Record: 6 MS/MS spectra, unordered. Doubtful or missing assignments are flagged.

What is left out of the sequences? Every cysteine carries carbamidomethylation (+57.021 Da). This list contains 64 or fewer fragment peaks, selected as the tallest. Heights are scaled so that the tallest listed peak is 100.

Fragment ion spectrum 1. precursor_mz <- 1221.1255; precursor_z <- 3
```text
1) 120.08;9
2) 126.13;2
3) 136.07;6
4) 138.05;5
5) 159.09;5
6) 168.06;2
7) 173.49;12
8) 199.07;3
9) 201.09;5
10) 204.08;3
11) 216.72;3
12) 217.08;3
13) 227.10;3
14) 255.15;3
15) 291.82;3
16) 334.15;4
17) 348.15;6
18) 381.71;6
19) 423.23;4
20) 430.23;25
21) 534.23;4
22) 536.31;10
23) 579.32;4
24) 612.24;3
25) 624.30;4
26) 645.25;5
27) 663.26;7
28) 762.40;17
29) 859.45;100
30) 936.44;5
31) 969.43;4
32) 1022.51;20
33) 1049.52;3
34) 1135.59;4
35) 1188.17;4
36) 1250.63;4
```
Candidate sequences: unidentified

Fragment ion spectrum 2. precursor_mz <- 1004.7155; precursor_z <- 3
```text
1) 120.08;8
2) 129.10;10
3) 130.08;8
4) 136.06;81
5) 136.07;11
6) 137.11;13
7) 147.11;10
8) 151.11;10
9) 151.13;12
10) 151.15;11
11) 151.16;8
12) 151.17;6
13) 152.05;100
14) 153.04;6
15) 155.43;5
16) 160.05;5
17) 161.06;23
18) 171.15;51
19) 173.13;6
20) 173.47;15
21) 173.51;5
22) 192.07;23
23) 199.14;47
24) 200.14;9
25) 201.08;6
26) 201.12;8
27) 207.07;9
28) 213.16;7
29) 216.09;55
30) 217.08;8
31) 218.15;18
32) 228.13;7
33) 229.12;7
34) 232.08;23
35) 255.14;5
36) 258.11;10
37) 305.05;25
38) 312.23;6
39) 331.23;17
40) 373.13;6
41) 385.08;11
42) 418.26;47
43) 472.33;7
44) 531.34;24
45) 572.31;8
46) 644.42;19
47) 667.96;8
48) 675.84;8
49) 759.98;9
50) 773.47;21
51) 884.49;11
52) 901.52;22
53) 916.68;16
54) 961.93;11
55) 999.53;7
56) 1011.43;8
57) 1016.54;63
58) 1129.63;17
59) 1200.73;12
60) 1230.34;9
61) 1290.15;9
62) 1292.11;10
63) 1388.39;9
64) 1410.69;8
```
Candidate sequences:
- VVIDS(ph)DT(ph)EDS(ph)GS(ph)DENLDQELLSLAK - 0.99
Formula: C111H186N28O61P4; Share of listed intensity explained: 39%; Cleavages seen: 12 of 24; Species: Homo sapiens
Fragment ions: 129.10: y1-H2O, 130.08: y1-NH3, 147.11: y1, 171.15: a2, 199.14: b2, 200.14: y2-H2O, 201.12: y2-NH3, 218.15: y2, 312.23: b3, 331.23: y3, 373.13: internal DQE, 418.26: y4, 531.34: y5, 644.42: y6, 773.47: y7, 884.49: y8-NH3, 901.52: y8, 1016.54: y9, 1129.63: y10

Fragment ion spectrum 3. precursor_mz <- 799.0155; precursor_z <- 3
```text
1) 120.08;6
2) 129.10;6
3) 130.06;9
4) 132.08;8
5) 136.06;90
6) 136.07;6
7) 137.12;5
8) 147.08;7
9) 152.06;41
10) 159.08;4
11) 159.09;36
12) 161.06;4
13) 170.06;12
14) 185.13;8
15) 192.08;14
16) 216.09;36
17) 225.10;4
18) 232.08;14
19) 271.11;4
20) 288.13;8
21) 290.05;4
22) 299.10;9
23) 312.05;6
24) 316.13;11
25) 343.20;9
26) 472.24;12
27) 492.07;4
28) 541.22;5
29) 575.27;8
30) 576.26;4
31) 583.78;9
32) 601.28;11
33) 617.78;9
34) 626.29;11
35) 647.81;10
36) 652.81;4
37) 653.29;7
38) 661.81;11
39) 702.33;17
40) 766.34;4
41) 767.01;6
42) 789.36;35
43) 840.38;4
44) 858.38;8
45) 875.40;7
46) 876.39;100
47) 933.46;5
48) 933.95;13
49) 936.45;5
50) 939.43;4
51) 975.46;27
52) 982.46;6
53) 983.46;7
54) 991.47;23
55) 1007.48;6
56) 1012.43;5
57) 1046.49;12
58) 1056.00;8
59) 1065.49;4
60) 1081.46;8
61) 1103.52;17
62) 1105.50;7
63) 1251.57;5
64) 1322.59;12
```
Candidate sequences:
- WEDGSR(+10)DGVS(ph)LGAVSSTEEASR(+10) - 0.90
- WEDGS(ph)R(+10)DGVSLGAVSSTEEASR(+10) - 0.10
The doubt is over which residue is modified.
Formula: C81[13C]12H148N21[15N]8O42P; Share of listed intensity explained: 50%; Cleavages seen: 12 of 21; Species: Homo sapiens
Fragment ions (best match): 159.08: internal AS, 159.09: imm. W, 185.13: y1, 288.13: a2, 316.13: b2, 343.20: y3, 472.24: y4, 601.28: y5, 626.29: b12-H3PO4^2, 661.81: b13-H3PO4^2, 702.33: y6, 789.36: y7, 858.38: y8-H2O, 876.39: y8, 933.95: y19-H3PO4^2, 975.46: y9, 991.47: y20-H3PO4^2, 1012.43: b9, 1046.49: y10, 1056.00: y21-H3PO4^2, 1081.46: b10-H3PO4, 1103.52: y11, 1251.57: b12-H3PO4, 1322.59: b13-H3PO4

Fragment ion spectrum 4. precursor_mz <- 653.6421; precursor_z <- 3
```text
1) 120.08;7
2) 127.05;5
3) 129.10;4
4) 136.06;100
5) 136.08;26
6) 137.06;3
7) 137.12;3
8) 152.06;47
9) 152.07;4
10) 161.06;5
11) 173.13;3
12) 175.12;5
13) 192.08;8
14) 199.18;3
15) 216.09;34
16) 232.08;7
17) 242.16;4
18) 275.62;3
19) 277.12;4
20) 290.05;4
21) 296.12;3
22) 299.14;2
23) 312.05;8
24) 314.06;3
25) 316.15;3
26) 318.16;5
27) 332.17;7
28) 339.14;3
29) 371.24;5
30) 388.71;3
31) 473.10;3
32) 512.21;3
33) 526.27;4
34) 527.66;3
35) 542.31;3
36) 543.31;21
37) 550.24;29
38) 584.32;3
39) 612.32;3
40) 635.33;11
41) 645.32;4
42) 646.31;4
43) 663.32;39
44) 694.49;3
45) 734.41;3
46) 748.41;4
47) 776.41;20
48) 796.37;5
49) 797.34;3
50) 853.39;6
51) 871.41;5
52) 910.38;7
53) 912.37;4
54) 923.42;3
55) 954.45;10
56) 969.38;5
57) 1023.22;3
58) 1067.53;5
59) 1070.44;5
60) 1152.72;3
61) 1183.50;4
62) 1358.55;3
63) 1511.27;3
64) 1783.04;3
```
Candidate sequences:
- HGSGPNIILTGDSS(ph)PGFSK(+8) - 0.85
- HGSGPNIILTGDS(ph)SPGFSK(+8) - 0.10
The doubt is over which residue is modified.
Formula: C75[13C]6H128N21[15N]2O31P; Share of listed intensity explained: 35%; Cleavages seen: 10 of 18; Species: Homo sapiens
Fragment ions (best match): 120.08: imm. F, 137.12: y1-H2O, 242.16: y2, 275.62: b6^2, 299.14: internal GSGP, 332.17: b7^2, 339.14: b4, 388.71: b8^2, 526.27: y5-NH3, 543.31: y5, 550.24: b6, 612.32: y6-H3PO4, 635.33: a7, 645.32: b7-H2O, 646.31: b7-NH3, 663.32: b7, 748.41: a8, 776.41: b8, 797.34: y7, 871.41: y9-H3PO4, 912.37: y8, 969.38: y9, 1070.44: y10, 1183.50: y11

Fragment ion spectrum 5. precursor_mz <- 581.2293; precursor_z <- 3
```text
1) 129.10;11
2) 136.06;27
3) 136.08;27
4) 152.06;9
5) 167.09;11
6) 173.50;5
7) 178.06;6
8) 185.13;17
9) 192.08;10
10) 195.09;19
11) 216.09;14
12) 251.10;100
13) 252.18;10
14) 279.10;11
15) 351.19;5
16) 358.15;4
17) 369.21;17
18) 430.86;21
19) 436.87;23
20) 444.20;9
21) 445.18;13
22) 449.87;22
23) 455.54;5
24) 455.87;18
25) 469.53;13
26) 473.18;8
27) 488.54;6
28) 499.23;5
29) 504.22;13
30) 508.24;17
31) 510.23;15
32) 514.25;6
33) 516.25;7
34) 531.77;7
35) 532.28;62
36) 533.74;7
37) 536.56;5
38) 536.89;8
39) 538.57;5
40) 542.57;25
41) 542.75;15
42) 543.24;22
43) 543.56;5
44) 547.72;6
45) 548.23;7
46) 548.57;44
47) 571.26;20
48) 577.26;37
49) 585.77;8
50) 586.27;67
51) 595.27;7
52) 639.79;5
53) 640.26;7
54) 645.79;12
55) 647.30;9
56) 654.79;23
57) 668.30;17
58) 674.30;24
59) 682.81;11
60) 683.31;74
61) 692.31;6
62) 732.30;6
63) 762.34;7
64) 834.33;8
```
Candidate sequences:
- DYGHSS(ph)SR(+10)DDYPSR(+10) - 0.50
- DYGHSSS(ph)R(+10)DDYPSR(+10) - 0.40
- DYGHS(ph)SSR(+10)DDYPSR(+10) - 0.05
The doubt is over which residue is modified.
Fragment ions (best match): 136.08: imm. Y, 167.09: internal GH-CO, 185.13: y1, 195.09: internal GH, 251.10: a2, 279.10: b2, 358.15: internal YGH, 369.21: y3, 445.18: a4, 469.53: y11^3, 473.18: b4, 488.54: y12^3, 499.23: y8-H2O^2, 508.24: y8^2, 532.28: y4, 542.75: y9-H3PO4^2, 548.57: precursor-H3PO4^3, 586.27: y10-H3PO4^2, 647.30: y5, 654.79: y11-H3PO4^2, 683.31: y12-H3PO4^2, 732.30: y12^2, 762.34: y6

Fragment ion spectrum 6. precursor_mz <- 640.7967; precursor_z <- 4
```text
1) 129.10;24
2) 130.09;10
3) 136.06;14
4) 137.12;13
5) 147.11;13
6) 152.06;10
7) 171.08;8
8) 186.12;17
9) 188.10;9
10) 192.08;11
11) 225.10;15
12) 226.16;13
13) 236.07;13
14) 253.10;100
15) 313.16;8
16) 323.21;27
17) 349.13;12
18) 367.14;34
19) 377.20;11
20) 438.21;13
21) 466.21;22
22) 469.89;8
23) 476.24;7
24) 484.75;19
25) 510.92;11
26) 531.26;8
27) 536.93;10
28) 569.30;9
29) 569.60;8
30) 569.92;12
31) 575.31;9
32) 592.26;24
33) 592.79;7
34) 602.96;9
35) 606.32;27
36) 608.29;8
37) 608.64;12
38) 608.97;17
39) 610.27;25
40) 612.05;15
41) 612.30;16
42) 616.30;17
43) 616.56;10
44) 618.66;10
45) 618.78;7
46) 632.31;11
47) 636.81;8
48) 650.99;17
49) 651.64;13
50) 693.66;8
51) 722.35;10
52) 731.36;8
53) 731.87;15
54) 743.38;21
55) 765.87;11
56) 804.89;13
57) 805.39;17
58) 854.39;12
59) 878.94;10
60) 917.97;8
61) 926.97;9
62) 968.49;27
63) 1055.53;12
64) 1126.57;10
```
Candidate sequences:
- DHNVGSPPKS(ph)PTHASPQHTQTEK - 0.95
Formula: C104H163N34O40P; Share of listed intensity explained: 64%; Cleavages seen: 14 of 22; Species: Homo sapiens
Fragment ions: 129.10: y1-H2O, 130.09: y1-NH3, 147.11: y1, 225.10: a2, 226.16: internal PK, 253.10: b2, 313.16: internal SPQ, 323.21: internal PPK, 349.13: b3-H2O, 367.14: b3, 377.20: y3, 438.21: a4, 466.21: b4, 476.24: y8-NH3^2, 484.75: y8^2, 592.26: b6-H2O, 606.32: y5, 610.27: b6, 612.05: y22^4, 612.30: y22^4+i, 616.30: precursor-H3PO4^4, 616.56: precursor-H3PO4^4+i, 632.31: y11^2, 650.99: y17^3, 722.35: y13-H2O^2, 731.36: y13^2, 743.38: y6, 765.87: y14-H3PO4^2, 926.97: y17-H3PO4^2, 968.49: y8, 1055.53: y9, 1126.57: y10

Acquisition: The sample was prepared from Homo sapiens. Analysis was carried out on Orbitrap Fusion.